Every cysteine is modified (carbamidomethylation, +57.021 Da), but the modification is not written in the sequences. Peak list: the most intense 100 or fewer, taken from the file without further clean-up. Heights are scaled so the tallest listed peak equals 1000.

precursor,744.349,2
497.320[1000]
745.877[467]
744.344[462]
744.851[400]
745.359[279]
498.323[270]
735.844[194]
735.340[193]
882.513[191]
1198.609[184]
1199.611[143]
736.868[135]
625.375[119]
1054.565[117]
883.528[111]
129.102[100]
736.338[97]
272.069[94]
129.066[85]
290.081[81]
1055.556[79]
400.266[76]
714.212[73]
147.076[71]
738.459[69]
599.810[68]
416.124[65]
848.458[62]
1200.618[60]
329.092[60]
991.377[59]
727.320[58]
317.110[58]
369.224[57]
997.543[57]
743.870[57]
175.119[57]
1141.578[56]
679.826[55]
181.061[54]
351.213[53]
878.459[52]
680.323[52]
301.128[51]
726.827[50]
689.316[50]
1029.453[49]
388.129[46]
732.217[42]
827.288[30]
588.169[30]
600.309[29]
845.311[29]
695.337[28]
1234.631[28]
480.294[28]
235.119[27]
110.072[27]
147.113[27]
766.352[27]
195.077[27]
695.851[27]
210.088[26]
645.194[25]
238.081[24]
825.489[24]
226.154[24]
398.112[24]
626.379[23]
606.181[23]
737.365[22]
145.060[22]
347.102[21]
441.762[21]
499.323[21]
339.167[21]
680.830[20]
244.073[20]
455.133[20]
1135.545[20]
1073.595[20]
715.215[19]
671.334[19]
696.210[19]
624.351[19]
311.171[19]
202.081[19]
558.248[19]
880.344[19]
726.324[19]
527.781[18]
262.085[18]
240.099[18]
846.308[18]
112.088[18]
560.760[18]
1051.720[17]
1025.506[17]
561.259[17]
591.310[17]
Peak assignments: 112.088 imm. R-NH3; 129.102 y1-H2O; 145.060 internal GS; 147.113 y1; 202.081 internal GSG; 262.085 a2; 272.069 b2-H2O; 290.081 b2; 317.110 internal GSGD; 329.092 b3-H2O; 347.102 b3; 351.213 internal PPR; 400.266 y3; 416.124 b4-H2O; 441.762 y8²⁺; 480.294 y4-NH3; 497.320 y4; 498.323 y4 iso1; 499.323 y4 iso2; 527.781 y10²⁺; 588.169 b6-H2O; 599.810 y12²⁺; 600.309 y12²⁺ iso1; 606.181 b6; 625.375 y5; 626.379 y5 iso1; 645.194 b7-H2O; 679.826 y13²⁺; 680.323 y13²⁺ iso1; 680.830 y13²⁺ iso2; 732.217 b8-H2O; 735.340 precursor-H2O²⁺; 735.844 precursor-NH3²⁺; 738.459 y6; 744.344 precursor²⁺; 744.851 precursor²⁺ iso1; 745.359 precursor²⁺ iso2; 825.489 y7; 845.311 b9-H2O; 846.308 b9-H2O iso1; 882.513 y8; 991.377 b10; 997.543 y9; 1054.565 y10; 1141.578 y11; 1198.609 y12; 1199.611 y12 iso1; 1200.618 y12 iso2
Suggested sequence: ECGSGDGSLQPPRK (0.99)
Mods: only the fixed ones
Intensity explained: 67%
Measured neutral mass: 1486.683 Da

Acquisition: Species sampled: Homo sapiens. Experimental condition: run type: fraction series; strain: Hep3B; material: cells; health: hepatocellular carcinoma; method: Q Exactive, data-dependent LC-MS/MS; fraction: fraction 17. Fragmented using HCD.